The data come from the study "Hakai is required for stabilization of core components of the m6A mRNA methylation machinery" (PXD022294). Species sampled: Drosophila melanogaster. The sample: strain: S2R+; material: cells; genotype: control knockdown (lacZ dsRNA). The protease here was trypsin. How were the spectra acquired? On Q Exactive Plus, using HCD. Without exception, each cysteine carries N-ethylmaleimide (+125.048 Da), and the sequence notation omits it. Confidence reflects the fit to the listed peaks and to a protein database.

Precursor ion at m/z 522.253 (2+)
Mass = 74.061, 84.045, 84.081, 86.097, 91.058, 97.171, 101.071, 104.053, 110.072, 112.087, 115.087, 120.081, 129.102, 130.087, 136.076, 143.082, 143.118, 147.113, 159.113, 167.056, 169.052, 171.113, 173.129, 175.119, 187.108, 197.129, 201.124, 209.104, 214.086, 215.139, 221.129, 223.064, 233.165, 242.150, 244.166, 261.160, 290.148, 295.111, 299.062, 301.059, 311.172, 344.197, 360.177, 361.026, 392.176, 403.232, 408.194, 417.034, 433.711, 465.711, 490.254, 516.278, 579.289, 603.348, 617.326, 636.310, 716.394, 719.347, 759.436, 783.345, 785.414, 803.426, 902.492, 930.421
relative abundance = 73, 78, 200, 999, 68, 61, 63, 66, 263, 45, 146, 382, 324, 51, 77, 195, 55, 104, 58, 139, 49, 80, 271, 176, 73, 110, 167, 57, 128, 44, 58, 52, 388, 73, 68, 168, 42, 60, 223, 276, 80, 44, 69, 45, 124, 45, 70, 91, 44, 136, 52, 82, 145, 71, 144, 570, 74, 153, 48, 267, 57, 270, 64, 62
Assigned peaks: y1 +R = 175.119; y5 = 579.289; y5^2 = 290.148; y6 +G = 636.310; y7 +M(ox) = 783.345; y7^2 = 392.176; y8 +F = 930.421; y8^2 = 465.711; b2 +IF = 261.160; b3 +M(ox) = 408.194; y7-CH4SO = 719.347; y7-CH4SO^2 = 360.177; y8-CH4SO^2 = 433.711; b3-CH4SO = 344.197; a2 = 233.165; p-CH4SO^2 = 490.254; internal FM(ox) = 295.111; L/I immonium = 86.097; M immonium = 104.053; R-NH3 immonium = 112.087; F immonium = 120.081; Y immonium = 136.076
Interpretation: IFM(ox)GPYSGR
Match probability: 99%
Lower-ranked matches: none
Modified residues: oxidation on M3
Explained intensity: 47%
Stretches of unproven order: P5-G8